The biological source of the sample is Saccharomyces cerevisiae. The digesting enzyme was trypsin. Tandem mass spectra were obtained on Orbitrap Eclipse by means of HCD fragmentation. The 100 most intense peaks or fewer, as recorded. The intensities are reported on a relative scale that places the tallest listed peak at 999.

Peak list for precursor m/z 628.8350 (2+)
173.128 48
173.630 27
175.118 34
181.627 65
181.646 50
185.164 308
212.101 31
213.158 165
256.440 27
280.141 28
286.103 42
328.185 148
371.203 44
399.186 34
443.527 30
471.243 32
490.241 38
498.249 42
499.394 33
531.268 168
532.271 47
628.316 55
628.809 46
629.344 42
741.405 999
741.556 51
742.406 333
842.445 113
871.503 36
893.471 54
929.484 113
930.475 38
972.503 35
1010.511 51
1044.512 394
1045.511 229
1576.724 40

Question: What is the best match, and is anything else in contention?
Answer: LVDSTPLPVC[Carbamidomethyl]R [0.99]

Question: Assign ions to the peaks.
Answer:
175.118: y1
531.268: y4
741.405: y6
371.203: y6 2+
842.445: y7
929.484: y8
1044.512: y9
213.158: b2
328.185: b3
498.249: b5-H2O
185.164: a2
532.271: y4 isotope
742.406: y6 isotope
1045.511: y9 isotope